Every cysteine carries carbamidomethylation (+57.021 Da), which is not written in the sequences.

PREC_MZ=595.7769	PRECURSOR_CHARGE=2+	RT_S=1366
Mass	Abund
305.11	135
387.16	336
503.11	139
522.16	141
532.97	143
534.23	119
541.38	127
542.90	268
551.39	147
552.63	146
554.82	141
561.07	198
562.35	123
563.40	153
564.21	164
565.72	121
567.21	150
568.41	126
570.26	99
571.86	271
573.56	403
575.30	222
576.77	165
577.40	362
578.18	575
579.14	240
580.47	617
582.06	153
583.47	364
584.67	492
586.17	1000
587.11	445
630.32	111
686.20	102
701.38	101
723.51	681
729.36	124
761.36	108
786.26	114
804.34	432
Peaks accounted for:
- b8, 804.34
- y3, 387.16
- b5, 561.07
- b8-H2O, 786.26
- y6, 630.32
- y7, 701.38
Interpretation: [Formyl]-M[Oxidation]SNLASGVPDR
Conf.: 0.55
Alternatives: M[Oxidation]S[Formyl]NLASGVPDR [0.20]; M[Oxidation]SNLAS[Formyl]GVPDR [0.10]
Observed mass: 1189.539 Da

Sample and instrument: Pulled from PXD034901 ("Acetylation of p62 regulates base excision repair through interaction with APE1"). Sample origin: Homo sapiens. Sample details: material: cells; genotype: Flag-p62 K264Q (acetylation-mimic) expression; treatment: pull-down bait Flag-p62-K264Q; extract: Flag-M2 affinity purification. Enzyme used for proteolysis: trypsin. These are CID spectra acquired on LTQ Orbitrap Elite. Fragment m/z values are accurate only to about 0.5.